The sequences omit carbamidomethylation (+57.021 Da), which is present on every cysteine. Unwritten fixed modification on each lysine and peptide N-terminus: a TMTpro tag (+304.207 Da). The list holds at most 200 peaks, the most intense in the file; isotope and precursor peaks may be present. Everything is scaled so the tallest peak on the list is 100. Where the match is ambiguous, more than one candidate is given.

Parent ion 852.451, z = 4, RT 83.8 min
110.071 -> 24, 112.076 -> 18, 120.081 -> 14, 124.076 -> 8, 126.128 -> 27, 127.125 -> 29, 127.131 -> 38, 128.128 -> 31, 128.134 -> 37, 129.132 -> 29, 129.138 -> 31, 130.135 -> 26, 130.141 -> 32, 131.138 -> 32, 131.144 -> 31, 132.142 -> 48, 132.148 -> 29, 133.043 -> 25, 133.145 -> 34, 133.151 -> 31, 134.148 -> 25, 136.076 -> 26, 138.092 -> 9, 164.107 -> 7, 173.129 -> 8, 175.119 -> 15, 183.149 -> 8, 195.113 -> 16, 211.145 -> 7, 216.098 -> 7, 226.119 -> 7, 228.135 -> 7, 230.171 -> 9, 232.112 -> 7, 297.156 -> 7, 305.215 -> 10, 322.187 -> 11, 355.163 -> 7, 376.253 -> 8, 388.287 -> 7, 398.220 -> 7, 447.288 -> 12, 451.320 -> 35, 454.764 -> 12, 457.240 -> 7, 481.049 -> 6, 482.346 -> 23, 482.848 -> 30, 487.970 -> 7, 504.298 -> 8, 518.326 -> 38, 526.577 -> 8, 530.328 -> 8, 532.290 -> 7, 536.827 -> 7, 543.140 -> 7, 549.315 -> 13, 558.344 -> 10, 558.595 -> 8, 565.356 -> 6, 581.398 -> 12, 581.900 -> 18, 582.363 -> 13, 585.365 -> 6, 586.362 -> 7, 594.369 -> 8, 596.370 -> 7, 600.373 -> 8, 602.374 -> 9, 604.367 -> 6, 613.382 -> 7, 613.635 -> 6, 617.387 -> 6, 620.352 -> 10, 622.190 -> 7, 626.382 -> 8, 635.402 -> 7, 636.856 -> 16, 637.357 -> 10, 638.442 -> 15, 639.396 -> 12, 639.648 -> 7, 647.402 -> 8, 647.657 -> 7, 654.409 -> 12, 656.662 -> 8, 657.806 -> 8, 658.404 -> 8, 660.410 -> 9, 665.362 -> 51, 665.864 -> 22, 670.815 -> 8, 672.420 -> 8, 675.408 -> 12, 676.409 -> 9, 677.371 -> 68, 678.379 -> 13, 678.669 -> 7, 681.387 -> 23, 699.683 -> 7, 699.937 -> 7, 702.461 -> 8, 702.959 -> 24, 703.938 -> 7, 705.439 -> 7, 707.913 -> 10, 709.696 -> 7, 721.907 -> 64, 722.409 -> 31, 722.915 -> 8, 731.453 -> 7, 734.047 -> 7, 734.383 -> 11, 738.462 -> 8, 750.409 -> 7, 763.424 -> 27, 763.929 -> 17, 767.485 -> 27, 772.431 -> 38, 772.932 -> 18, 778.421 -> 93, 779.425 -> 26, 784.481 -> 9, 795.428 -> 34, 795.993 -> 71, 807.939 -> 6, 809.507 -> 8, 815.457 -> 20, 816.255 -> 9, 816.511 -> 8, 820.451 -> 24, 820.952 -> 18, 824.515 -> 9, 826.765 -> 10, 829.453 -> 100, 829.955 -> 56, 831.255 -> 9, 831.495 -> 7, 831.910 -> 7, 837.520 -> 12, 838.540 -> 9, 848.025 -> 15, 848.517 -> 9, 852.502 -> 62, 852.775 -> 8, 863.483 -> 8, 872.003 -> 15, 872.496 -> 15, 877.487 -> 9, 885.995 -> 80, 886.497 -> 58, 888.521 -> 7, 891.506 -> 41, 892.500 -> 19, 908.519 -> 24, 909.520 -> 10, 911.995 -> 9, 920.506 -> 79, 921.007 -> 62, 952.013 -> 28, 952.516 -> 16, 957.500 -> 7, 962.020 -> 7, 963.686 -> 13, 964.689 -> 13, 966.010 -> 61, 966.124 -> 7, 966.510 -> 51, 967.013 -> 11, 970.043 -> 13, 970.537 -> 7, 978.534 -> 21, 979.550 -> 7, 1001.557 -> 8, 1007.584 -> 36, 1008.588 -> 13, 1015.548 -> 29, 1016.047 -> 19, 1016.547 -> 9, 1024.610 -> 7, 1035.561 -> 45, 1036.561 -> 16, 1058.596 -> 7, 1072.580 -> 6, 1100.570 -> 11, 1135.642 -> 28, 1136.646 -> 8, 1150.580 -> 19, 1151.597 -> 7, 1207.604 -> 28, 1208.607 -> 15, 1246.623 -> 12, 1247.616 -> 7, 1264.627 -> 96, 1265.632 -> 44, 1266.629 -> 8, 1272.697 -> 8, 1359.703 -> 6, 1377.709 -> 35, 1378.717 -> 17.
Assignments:
- 110.07: Imm-H
- 120.08: Imm-F
- 126.13: reporter
- 127.13: reporter
- 127.13: reporter
- 128.13: reporter
- 128.13: reporter
- 129.13: reporter
- 129.14: reporter
- 130.14: reporter
- 130.14: reporter
- 131.14: reporter
- 131.14: reporter
- 132.14: reporter
- 132.15: reporter
- 133.04: Imm-C(cam)
- 133.15: reporter
- 133.15: reporter
- 134.15: reporter
- 136.08: Imm-Y
- 175.12: y1
- 216.10: internal-TN
- 228.14: internal-NL
- 305.22: cleaved tag
- 322.19: y2
- 376.25: b1
- 447.29: b2
- 518.33: b3
- 532.29: y4-NH3
- 549.32: y4
- 620.35: y5
- 636.86: b9^2+
- 637.36: b9^2+ M+1
- 665.36: b10^2+
- 665.86: b10^2+ M+1
- 677.37: y6
- 678.38: y6 M+1
- 681.39: b4
- 721.91: b11^2+
- 722.41: b11^2+ M+1
- 722.92: b11^2+ M+2
- 763.42: b12-H2O^2+
- 763.93: b12-H2O^2+ M+1
- 772.43: b12^2+
- 772.93: b12^2+ M+1
- 778.42: y7
- 779.43: y7 M+1
- 795.43: b5
- 820.45: b13-H2O^2+
- 820.95: b13-H2O^2+ M+1
- 829.45: b13^2+
- 829.96: b13^2+ M+1
- 877.49: b14-NH3^2+
- 886.00: b14^2+
- 886.50: b14^2+ M+1
- 891.51: y8
- 908.52: b6
- 909.52: b6 M+1
- 957.50: b15-NH3^2+
- 966.01: b15^2+
- 966.51: b15^2+ M+1
- 967.01: b15^2+ M+2
- 978.53: y9
- 1007.58: b7
- 1008.59: b7 M+1
- 1015.55: b16^2+
- 1016.05: b16^2+ M+1
- 1016.55: b16^2+ M+2
- 1035.56: y10
- 1036.56: y10 M+1
- 1135.64: b8
- 1136.65: b8 M+1
- 1150.58: y11
- 1207.60: y12
- 1208.61: y12 M+1
- 1246.62: y13-H2O
- 1247.62: y13-H2O M+1
- 1264.63: y13
- 1265.63: y13 M+1
- 1266.63: y13 M+2
- 1272.70: b9
- 1359.70: y14-H2O
- 1377.71: y14
- 1378.72: y14 M+1
Peptide call: AAAYNLVQHGITNLCVIGGDGSLTGANIFR
Confidence in the match: 99%
PTMs: only the fixed ones | Calculated mass: 3405.7788 Da | Matched intensity: 63% | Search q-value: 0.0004 | Protein match: ATP-dependent 6-phosphofructokinase, liver type (PFKL, P17858) | Residues: 100-129 | Taxon: Homo sapiens | Order not shown by the fragments: N27-I28

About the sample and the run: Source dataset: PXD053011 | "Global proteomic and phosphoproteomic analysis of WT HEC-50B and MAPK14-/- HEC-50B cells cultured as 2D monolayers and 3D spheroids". The origin of the sample is Homo sapiens. Experimental condition: strain: HEC-50B; material: cells; time: 12 days culture; extract: phosphopeptides (Fe-NTA enrichment); mixed conditions: wild type and MAPK14 knockout, 2D monolayer and 3D spheroid; fraction: 2. Peptides were generated by digestion with trypsin. Data were collected with HCD fragmentation on Orbitrap Exploris 480.